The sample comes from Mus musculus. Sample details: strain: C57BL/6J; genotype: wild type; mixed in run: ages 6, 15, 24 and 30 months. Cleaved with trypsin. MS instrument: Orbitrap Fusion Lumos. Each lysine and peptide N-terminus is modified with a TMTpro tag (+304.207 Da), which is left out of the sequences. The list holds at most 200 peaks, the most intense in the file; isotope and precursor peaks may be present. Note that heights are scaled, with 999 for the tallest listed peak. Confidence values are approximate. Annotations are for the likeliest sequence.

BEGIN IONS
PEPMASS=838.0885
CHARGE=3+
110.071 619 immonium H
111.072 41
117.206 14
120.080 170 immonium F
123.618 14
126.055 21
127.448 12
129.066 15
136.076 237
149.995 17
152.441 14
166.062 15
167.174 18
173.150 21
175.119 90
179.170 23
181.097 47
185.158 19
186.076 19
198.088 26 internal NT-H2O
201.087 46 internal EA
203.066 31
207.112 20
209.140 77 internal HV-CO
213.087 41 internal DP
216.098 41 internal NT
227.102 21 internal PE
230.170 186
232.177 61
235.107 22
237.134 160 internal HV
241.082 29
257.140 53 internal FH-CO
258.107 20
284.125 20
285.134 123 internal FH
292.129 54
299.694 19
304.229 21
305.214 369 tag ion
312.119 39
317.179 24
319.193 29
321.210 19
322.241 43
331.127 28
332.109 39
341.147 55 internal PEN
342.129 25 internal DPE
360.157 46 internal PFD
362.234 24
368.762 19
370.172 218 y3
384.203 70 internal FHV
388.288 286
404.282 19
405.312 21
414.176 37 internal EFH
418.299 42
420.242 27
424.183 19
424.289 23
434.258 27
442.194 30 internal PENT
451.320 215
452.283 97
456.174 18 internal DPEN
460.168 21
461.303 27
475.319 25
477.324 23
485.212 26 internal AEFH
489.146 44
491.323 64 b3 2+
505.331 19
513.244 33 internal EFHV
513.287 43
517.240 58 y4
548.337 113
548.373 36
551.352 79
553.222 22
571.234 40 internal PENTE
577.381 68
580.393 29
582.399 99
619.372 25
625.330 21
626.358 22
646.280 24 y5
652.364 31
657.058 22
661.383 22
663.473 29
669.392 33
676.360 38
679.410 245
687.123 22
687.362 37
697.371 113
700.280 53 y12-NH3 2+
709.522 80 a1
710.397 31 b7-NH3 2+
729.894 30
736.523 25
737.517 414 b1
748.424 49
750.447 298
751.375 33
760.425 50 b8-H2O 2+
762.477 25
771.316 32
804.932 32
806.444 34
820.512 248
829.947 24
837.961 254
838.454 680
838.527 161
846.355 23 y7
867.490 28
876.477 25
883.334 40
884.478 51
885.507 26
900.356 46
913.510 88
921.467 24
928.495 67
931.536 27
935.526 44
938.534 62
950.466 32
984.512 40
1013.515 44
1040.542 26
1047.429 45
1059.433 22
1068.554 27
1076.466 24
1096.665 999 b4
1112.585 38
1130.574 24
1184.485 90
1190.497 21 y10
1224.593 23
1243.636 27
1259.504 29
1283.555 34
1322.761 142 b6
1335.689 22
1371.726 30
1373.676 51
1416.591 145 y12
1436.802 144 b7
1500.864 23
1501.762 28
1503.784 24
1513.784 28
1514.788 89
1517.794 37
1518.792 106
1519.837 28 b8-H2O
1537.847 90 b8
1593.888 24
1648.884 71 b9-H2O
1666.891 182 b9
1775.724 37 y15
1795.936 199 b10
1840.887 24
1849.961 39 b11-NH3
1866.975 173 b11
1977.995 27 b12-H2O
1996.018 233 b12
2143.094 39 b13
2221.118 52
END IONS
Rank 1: KPFDPENTEEAEFHVD (almost certain)
Formula: C100[13C]14H168N22[15N]4O37
Calculated monoisotopic mass: 2511.2415 Da
Share of listed intensity explained: 45%
Bonds covered: 11 of 15
Residues the ladder does not order: P2-F3, P5-E6, H14-D16